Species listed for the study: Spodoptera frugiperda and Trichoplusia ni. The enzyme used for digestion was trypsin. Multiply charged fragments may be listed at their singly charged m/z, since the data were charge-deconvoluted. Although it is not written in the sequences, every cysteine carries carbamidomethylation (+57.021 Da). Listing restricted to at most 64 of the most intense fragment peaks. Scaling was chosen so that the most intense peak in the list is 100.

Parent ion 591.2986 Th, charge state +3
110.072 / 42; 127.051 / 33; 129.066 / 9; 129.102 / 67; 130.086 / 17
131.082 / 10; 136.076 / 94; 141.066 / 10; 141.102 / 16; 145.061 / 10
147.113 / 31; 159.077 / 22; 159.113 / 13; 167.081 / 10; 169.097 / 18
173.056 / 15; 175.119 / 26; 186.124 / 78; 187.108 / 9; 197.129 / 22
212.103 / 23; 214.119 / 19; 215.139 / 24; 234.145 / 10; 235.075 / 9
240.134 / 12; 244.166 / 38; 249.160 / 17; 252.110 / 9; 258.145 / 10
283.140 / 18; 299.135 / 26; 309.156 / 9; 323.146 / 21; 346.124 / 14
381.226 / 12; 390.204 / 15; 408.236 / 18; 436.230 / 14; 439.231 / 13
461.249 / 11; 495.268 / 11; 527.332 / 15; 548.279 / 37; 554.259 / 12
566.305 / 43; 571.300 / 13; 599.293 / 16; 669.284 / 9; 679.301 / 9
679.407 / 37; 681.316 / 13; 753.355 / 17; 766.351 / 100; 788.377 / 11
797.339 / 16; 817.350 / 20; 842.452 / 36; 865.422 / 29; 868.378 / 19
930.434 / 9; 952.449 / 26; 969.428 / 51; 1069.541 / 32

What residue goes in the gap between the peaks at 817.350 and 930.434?
Spacing 113.084 -> leucine or isoleucine (L/I), residue mass 113.084.

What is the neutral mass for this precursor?
In daltons, 1770.874, from (m/z − 1.00728) × 3.

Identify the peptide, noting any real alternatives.
GDSM(+15.99)KPGQIYLANHPK
Est. probability: 99%
Lower-ranked matches: none found

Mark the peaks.
* 110.072 = Imm-H
* 129.102 = y1-H2O+
* 130.086 = y1-NH3+
* 136.076 = Imm-Y
* 145.061 = a2+
* 147.113 = y1+
* 173.056 = b2+
* 244.166 = y2+
* 283.140 = internal PGQ
* 323.146 = internal ANH
* 381.226 = y3+
* 436.230 = internal LANH
* 495.268 = y4+
* 566.305 = y5+
* 753.355 = b8-CH4SO+
* 817.350 = b8+
* 842.452 = y7+
* 930.434 = b9+

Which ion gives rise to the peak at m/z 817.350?
m/z 817.350 is due to b8+, that is, the first 8 residues (GDSMKPGQ), charge 1+.

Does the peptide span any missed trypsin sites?
Zero missed sites.

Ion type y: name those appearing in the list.
y1, y2, y3, y4, y5 and y7.